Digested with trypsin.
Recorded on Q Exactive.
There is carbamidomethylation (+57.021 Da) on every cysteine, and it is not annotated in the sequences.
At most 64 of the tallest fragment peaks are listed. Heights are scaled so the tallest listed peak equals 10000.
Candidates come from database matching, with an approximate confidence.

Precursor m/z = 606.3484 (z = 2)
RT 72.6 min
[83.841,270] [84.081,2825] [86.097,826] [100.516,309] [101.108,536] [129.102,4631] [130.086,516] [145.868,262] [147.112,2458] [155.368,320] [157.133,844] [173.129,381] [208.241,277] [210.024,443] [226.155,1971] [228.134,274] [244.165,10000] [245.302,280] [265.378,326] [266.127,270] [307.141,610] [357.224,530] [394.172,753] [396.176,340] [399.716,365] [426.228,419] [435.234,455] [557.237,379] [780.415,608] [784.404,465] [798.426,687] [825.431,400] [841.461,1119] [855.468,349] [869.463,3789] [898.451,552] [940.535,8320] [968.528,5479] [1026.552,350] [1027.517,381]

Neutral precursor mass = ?
1210.682 Da, found by subtracting 1.00728 from the m/z and multiplying the difference by 2.

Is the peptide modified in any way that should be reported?
No modification to report.

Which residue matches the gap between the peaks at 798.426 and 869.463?
The step is 71.037; alanine (A) has residue mass 71.037 and matches it.

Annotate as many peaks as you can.
147.112 y1 +K; 244.165 y2 +P; 855.468 y8; 357.224 b3 +SLR; 798.426 b7; 399.716 b7^2+; 869.463 b8 +A; 435.234 b8^2+; 968.528 b9 +V; 129.102 y1-H2O; 130.086 y1-NH3; 226.155 y2-H2O; 780.415 b7-H2O; 426.228 b8-H2O^2+; 173.129 a2; 841.461 a8; 940.535 a9; 84.081 imm K-NH3; 86.097 imm L/I; 101.108 imm K

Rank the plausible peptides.
SLRPWGTAVPK
How sure: 0.99